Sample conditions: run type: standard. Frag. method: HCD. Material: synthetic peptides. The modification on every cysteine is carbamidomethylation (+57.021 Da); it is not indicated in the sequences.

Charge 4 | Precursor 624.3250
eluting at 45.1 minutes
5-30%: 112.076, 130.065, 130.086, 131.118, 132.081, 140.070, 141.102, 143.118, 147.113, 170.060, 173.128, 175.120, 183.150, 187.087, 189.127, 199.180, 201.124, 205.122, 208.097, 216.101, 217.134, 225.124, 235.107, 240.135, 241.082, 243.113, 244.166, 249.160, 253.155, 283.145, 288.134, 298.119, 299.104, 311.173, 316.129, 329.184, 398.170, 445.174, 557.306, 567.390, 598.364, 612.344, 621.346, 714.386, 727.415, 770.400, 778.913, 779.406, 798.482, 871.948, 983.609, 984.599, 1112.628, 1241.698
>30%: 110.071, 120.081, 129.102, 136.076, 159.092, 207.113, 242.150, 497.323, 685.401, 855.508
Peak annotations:
- 147.113: y(1) +K
- 244.166: y(2) +P
- 497.323: y(4) +PR
- 249.160: y(4)^2+
- 598.364: y(5) +T
- 685.401: y(6) +S
- 798.482: y(7) +I
- 855.508: y(8) +G
- 983.609: y(9) +K
- 1112.628: y(10) +E
- 1241.698: y(11) +E
- 621.346: y(11)^2+
- 714.386: y(12)^2+ +W
- 778.913: y(13)^2+ +E
- 871.948: y(14)^2+ +W
- 242.150: b(2) +LQ
- 329.184: b(3) +S
- 129.102: y(1)-H2O
- 130.086: y(1)-NH3
- 612.344: y(11)-H2O^2+
- 770.400: y(13)-NH3^2+
- 225.124: b(2)-NH3
- 311.173: b(3)-H2O
- 173.128: internal IS-CO
- 201.124: internal IS
- 207.113: internal SF-CO
- 235.107: internal SF
- 288.134: internal WE-CO
- 298.119: internal WE-H2O
- 316.129: internal WE
- 398.170: internal SFY
- 445.174: internal EWE
- 120.081: F immonium
- 136.076: Y immonium
- 159.092: W immonium
Proposed sequence: LQSFYLWEWEEKGISTPRPK (prob. 99%)
Monoisotopic mass: 2493.2692 Da
Error: +0.7 ppm